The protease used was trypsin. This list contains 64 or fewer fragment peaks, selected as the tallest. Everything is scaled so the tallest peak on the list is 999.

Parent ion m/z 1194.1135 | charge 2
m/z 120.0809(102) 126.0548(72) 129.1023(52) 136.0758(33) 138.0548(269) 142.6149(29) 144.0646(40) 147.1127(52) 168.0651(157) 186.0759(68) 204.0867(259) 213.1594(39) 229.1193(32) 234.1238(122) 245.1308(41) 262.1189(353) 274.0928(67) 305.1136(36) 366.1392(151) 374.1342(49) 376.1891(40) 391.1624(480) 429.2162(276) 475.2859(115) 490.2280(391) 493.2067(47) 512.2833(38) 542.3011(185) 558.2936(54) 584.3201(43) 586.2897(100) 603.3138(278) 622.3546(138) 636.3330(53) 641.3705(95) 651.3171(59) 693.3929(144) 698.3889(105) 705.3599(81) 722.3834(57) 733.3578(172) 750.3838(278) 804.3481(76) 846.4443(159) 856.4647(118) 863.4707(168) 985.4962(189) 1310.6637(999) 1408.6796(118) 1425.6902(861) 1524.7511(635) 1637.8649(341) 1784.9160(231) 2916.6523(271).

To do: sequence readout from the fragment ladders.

Precursor neutral mass is 2386.212 Da (m/z 1194.1135, charge state 2+).

y series (read from the C-terminus; start 19.018, water plus a proton):
y1 147.1127: +128.0949 = K
y 475.2859: +328.1732 = residues not identified by this step
y 622.3546: +147.0687 = F
y 693.3929: +71.0383 = A
y 856.4647: +163.0718 = Y
y 985.4962: +129.0315 = E
y 1310.6637: +325.1675 = residues not identified by this step
y 1425.6902: +115.0265 = D
y 1524.7511: +99.0609 = V
y 1784.9160: +260.1649 = a mass that would fit F + L/I
Remaining mass between the last y ion and MH+: 602.30 = residues not identified by this step

Here is the b series, read from the N-terminus and starting from a proton (1.007):
b2 262.1189: +261.1116 = a mass that would fit F + N
b3 391.1624: +129.0435 = E
b4 490.2280: +99.0656 = V
b5 603.3138: +113.0858 = L/I
b6 750.3838: +147.0700 = F
b7 863.4707: +113.0869 = L/I

These steps get as far as <261.1116>EVLFLVD<325.1675>EYAF<328.1732>K, leaving the gaps open. Mass does not tell L from I, so L stands for either.

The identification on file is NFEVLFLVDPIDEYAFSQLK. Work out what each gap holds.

The gap of 261.1116 is NF, calculated 261.111.
The gap of 325.1675 is PID, calculated 325.164.
The gap of 328.1732 is SQL, calculated 328.175.
The whole peptide comes to 2386.210 Da, against 2386.212 measured.

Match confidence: 99%
Annotated peaks: 147.1127 y1, 475.2859 y4, 622.3546 y5, 693.3929 y6, 856.4647 y7, 985.4962 y8, 1310.6637 y11, 1425.6902 y12, 1524.7511 y13, 1637.8649 y14, 1784.9160 y15, 262.1189 b2, 391.1624 b3, 490.2280 b4, 603.3138 b5, 750.3838 b6, 863.4707 b7, 129.1023 y1-H2O, 1408.6796 y12-NH3, 374.1342 b3-NH3, 586.2897 b5-NH3, 733.3578 b6-NH3, 846.4443 b7-NH3, 234.1238 a2, 722.3834 a6, 213.1594 VL internal, 229.1193 EV internal, 376.1891 FEV internal, 120.0809 Imm-F, 136.0758 Imm-Y